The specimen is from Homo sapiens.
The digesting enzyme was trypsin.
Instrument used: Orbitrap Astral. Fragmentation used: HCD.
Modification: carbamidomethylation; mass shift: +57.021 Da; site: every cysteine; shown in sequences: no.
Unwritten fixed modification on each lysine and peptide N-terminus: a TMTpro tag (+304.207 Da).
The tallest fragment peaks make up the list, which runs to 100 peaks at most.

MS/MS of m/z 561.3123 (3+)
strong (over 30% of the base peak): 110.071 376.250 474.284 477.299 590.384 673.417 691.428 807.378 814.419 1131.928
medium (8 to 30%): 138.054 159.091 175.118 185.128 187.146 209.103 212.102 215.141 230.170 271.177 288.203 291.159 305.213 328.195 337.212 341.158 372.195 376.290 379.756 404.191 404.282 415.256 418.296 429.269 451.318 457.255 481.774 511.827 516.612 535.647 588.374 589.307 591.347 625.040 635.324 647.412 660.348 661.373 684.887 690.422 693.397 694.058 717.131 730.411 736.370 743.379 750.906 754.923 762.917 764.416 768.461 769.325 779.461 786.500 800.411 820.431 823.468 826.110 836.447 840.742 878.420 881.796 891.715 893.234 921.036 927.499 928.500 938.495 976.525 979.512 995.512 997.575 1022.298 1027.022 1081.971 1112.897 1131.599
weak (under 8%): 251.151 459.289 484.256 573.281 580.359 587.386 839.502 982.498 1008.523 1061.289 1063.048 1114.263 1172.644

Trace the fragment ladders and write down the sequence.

Precursor record: m/z 561.3123 | charge 3+ | neutral mass 1680.915 Da.

The y-ion series, read from the C-terminus, with a start of 19.018 (water plus a proton):
y1 175.118: +156.100 = R
y2 288.203: +113.085 = L/I
y3 474.284: +186.081 = W
y4 589.307: +115.023 = D
y5 660.348: +71.041 = A
y6 807.378: +147.030 = M(+15.99)
y7 878.420: +71.042 = A
Final y -> MH+: 803.50 = a stretch that the mass alone does not identify

b-ion ladder, read starting at the N-terminus, from a single proton (1.007):
b1 376.250: +375.243 = A with the terminal +304.21
b2 477.299: +101.049 = T
b3 590.384: +113.085 = L/I
b4 691.428: +101.044 = T

Across the two ladders, b 691.428 to the complement of y 878.420: 113.08 = L/I

Sequence matched: ATLTLAM[Oxidation]ADWLR (theoretical mass 1680.919 Da). These steps cannot tell L from I.

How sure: 99%
Ion assignments: 159.091 imm(W), 175.118 y1, 271.177 y2-NH3, 288.203 y2, 305.213 tag ion, 372.195 y6-CH4SO^2, 376.250 b1, 404.191 y6^2, 429.269 int TLTL, 457.255 y3-NH3, 459.289 b2-H2O, 474.284 y3, 477.299 b2, 589.307 y4, 590.384 b3, 660.348 y5, 673.417 b4-H2O, 691.428 b4, 743.379 y6-CH4SO, 786.500 b5-H2O, 807.378 y6, 814.419 y7-CH4SO, 878.420 y7, 927.499 y8-CH4SO, 928.500 y8-CH4SO 13C